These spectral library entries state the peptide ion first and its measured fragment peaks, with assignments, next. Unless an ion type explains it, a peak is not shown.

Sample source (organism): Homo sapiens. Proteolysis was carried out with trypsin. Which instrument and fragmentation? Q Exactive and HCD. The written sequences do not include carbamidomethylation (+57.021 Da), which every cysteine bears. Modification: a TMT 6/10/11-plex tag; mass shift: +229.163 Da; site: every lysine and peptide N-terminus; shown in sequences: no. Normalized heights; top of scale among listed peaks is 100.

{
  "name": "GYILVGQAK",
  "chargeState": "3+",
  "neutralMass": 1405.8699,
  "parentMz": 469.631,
  "peaks": [[136.075, 2.47, "imm(Y)"], [157.097, 1.25, "int. VG"], [186.087, 7.05, "int. GQ"], [224.159, 1.08, "y2^2+"], [230.170, 25.29, "whole tag"], [259.196, 1.24, "a1"], [287.191, 10.94, "b1"], [376.275, 54.10, "y1"], [422.260, 19.71, "a2"], [447.312, 54.64, "y2"], [450.254, 67.33, "b2"], [535.343, 23.78, "a3"], [558.344, 7.97, "y3-17"], [563.338, 100.00, "b3"], [575.372, 6.81, "y3"], [615.367, 9.00, "y4-17"], [632.391, 32.13, "y4"], [648.427, 7.01, "a4"], [676.422, 61.87, "b4"], [731.459, 4.38, "y5"], [775.490, 4.95, "b5"], [832.518, 1.39, "b6"]]
}
Est. probability: 0.99

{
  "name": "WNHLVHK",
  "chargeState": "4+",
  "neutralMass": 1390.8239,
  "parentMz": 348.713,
  "peaks": [[159.092, 6.01, "imm(W)"], [209.140, 3.73, "int. VH-28"], [223.155, 7.03, "int. HL-28"], [230.170, 100.00, "whole tag"], [237.135, 3.01, "int. VH"], [251.150, 8.64, "int. HL"], [252.109, 4.06, "int. NH"], [257.171, 45.75, "y2^2+"], [288.187, 4.69, "y5^3+"], [306.705, 4.28, "y3^2+"], [325.666, 17.26, "b3-17^2+"], [334.180, 21.92, "b3^2+"], [344.458, 3.78, "prec-17^4+"], [363.247, 3.02, "y4^2+"], [376.276, 95.70, "y1"], [388.254, 5.47, "a1"], [390.721, 3.80, "b4^2+"], [416.250, 13.11, "b1"], [502.298, 7.16, "a2"], [513.335, 27.29, "y2"], [530.293, 33.45, "b2"], [612.404, 6.99, "y3"], [639.356, 6.09, "a3"], [650.325, 29.52, "b3-17"], [667.352, 21.85, "b3"]]
}
Est. probability: 0.99

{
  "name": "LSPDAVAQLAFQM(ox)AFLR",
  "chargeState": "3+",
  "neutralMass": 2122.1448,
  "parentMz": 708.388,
  "peaks": [[120.081, 12.44, "imm(F)"], [158.092, 2.45, "y1-17"], [175.119, 14.87, "y1"], [200.103, 12.59, "int. AQ"], [213.087, 1.71, "int. PD"], [214.156, 1.91, "int. QL-28"], [219.113, 1.53, "int. AF"], [230.170, 9.75, "whole tag"], [242.150, 2.37, "int. QL"], [271.177, 2.12, "y2-17"], [276.134, 4.86, "int. FQ"], [288.203, 7.88, "y2"], [313.188, 1.91, "int. AQL"], [315.259, 2.52, "a1"], [343.254, 8.70, "b1"], [418.245, 1.81, "y3-17"], [430.286, 16.69, "b2"], [435.272, 5.13, "y3"], [506.310, 9.22, "y4"], [589.345, 10.24, "y5-64"], [642.367, 64.89, "b4"], [653.343, 5.14, "y5"], [685.408, 3.75, "a5"], [713.404, 100.00, "b5"], [717.405, 8.22, "y6-64"], [781.403, 5.35, "y6"], [784.473, 7.24, "a6"], [812.472, 36.04, "b6"], [855.509, 1.70, "a7"], [864.473, 29.64, "y7-64"], [883.510, 21.18, "b7"], [928.471, 6.96, "y7"], [935.510, 36.06, "y8-64"], [999.510, 5.91, "y8"], [1011.564, 14.66, "b8"], [1048.594, 12.35, "y9-64"], [1112.598, 3.44, "y9"], [1176.654, 7.42, "y10-64"], [1247.688, 4.49, "y11-64"]]
}
Est. probability: 0.99

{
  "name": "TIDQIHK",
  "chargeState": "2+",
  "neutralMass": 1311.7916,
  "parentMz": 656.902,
  "peaks": [[230.170, 100.00, "whole tag"], [303.222, 8.63, "a1"], [331.217, 36.14, "b1"], [376.276, 66.36, "y1"], [444.302, 6.58, "b2"], [513.336, 49.64, "y2"], [559.328, 79.84, "b3"], [626.417, 18.34, "y3"], [647.899, 10.39, "prec-18^2+"], [687.388, 28.98, "b4"], [754.477, 22.88, "y4"], [772.480, 7.49, "a5"], [800.471, 22.01, "b5"], [869.505, 19.33, "y5"], [937.535, 18.42, "b6"], [982.580, 6.65, "y6"]]
}
Est. probability: 0.99

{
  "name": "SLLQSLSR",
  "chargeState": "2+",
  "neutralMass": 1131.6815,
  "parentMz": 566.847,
  "peaks": [[158.092, 20.66, "y1-17"], [175.119, 57.62, "y1"], [230.170, 100.00, "whole tag"], [245.124, 19.71, "y2-17"], [289.207, 12.74, "a1"], [317.202, 29.35, "b1"], [375.235, 7.00, "y3"], [402.291, 8.79, "a2"], [430.286, 41.62, "b2"], [462.267, 7.37, "y4"], [515.375, 7.42, "a3"], [543.370, 48.40, "b3"], [557.842, 21.23, "prec-18^2+"], [671.429, 35.73, "b4"], [703.409, 15.63, "y6"], [740.450, 18.37, "b5-18"], [758.460, 39.18, "b5"], [816.495, 17.76, "y7"], [871.542, 7.59, "b6"]]
}
Est. probability: 0.99